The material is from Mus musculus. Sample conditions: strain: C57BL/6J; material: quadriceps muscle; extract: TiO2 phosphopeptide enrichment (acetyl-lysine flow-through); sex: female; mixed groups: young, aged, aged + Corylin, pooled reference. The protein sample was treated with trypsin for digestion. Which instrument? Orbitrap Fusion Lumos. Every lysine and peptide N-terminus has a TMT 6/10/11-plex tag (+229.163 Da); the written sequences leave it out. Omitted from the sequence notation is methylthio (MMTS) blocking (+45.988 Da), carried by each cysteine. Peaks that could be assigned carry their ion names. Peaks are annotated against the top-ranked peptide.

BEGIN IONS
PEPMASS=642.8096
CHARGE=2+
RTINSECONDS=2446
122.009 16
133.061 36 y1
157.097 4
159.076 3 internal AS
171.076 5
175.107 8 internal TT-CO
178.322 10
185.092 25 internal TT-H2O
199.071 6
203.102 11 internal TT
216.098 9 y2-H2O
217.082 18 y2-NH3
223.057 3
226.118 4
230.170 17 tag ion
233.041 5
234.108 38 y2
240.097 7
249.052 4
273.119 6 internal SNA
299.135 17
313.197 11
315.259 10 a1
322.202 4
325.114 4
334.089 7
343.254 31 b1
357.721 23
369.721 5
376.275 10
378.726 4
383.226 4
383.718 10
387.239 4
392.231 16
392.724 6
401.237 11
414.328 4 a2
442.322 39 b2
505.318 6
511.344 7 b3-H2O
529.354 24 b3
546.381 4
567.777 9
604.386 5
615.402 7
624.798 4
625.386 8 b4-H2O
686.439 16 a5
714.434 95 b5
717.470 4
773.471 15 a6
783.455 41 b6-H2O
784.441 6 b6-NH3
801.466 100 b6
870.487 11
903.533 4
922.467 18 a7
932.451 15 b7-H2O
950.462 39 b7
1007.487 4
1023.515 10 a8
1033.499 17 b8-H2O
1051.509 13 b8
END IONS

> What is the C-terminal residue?
Asparagine (N).

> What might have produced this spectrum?
IVSNASCTTN
Probability correct: 99%